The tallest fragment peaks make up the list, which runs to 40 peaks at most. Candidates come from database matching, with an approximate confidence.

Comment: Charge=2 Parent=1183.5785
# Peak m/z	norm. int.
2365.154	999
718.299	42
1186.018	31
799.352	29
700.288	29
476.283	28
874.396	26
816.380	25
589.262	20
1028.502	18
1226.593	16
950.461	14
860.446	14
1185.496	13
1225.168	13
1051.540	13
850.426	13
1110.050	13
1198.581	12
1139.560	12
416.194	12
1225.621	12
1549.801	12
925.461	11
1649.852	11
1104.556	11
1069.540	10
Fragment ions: y4 at 476.283; y11 at 1051.540; y13 +SS at 1225.621; y17 at 1549.801; y25^2 at 1104.556; b8 at 589.262; b9 +Q[Deamidated] at 718.299; b11 +VG at 874.396; y26-NH3^2 at 1139.560; b9-H2O at 700.288; b10-H2O at 799.352
Candidate peptides: {"ASASGSGAQ[Deamidated]VGGPISSGSSASSVTVTR": 0.85}
Molecular formula: C94H160N30O41 | Monoisotopic mass: 2365.1357 Da | Mass error: +2.8 ppm | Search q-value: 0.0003 | Organism: Homo sapiens | Precursor neutral mass: 2365.142 Da | Residues whose order the peaks leave open: A1-S2, A3-A8, G12-I14, G17-V23, T24-R27

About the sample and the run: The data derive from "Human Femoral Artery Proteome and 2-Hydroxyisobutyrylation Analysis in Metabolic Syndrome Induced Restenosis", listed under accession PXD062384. Species of origin: Homo sapiens. Peptides were generated by digestion with trypsin. Measured on timsTOF Pro. Fragment peaks have been charge-reduced to 1+ wherever their charge could be determined.